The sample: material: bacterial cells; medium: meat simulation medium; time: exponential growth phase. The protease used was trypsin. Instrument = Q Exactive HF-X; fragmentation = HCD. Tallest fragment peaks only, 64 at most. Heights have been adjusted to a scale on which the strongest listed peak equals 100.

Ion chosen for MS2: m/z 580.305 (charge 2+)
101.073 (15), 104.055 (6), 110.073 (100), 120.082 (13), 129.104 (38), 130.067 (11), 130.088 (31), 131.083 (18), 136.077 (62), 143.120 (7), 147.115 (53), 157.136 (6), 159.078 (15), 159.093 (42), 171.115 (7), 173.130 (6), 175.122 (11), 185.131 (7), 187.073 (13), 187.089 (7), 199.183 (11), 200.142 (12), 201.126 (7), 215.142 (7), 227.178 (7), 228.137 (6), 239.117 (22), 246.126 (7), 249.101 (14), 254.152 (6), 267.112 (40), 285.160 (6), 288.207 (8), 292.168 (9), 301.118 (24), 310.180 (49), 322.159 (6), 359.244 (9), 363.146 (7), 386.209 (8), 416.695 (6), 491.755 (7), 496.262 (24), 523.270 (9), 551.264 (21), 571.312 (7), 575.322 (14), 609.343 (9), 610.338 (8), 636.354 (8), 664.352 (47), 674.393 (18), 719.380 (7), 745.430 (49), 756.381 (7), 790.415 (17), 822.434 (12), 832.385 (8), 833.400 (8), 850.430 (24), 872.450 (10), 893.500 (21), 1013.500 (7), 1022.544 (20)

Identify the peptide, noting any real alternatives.
HENGLLWYK
Assignment confidence: 99%

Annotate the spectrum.
Imm-H 110.073, y(1)-H2O 129.104, y(1)-NH3 130.088, Imm-Y 136.077, internal GL-CO 143.120, y(1) 147.115, Imm-W 159.093, internal GL 171.115, internal LL-CO 199.183, internal LL 227.178, a(2) 239.117, b(2)-H2O 249.101, b(2) 267.112, internal NGL 285.160, y(2)-H2O 292.168, y(2) 310.180, b(3)-H2O 363.146, y(3) 496.262, a(5) 523.270, b(5) 551.264, y(4) 609.343, a(6) 636.354, b(6) 664.352, a(7) 822.434, b(7)-NH3 833.400, b(7) 850.430, y(7) 893.500, b(8) 1013.500, y(8) 1022.544
Likely co-fragmented peptide: GENIAVTDALR, charge 2, m/z 579.82; its peaks: y(1) 175.122, b(2) 187.073, y(2) 288.207, b(3) 301.118, y(3) 359.244, y(5) 575.322, y(6) 674.393, y(7) 745.430